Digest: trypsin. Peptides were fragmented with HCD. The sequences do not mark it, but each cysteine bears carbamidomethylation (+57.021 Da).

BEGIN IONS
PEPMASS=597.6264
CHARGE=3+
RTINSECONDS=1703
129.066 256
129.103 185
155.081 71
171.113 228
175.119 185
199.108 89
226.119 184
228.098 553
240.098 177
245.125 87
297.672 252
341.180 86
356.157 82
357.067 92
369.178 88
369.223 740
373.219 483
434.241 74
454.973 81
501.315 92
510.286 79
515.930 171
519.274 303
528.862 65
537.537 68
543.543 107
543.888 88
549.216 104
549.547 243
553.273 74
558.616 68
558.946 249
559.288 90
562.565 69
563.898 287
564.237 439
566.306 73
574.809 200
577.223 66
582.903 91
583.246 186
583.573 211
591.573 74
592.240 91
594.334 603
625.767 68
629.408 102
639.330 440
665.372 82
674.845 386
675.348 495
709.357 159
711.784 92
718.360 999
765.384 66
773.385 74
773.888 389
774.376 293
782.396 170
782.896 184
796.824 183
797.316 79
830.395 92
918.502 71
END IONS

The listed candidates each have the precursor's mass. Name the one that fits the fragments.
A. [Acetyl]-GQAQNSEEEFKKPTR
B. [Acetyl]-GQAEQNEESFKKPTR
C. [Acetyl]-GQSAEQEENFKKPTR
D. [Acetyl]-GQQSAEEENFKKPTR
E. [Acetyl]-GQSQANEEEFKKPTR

D
Ion types: b and y; matched: 6 for A, 6 for B, 8 for C, 12 for D and 8 for E.

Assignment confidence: 99%
Identified fragments: y1 = 175.119; y3 = 373.219; y4 = 501.315; y5 = 629.408; y8++ = 510.286; y9++ = 574.809; y10++ = 639.330; y11++ = 674.845; y12++ = 718.360; y13++ = 782.396; b2 = 228.098; b3 = 356.157; y12-H2O++ = 709.357; y13-H2O++ = 773.385; y11++ isotope = 675.348; y13++ isotope = 782.896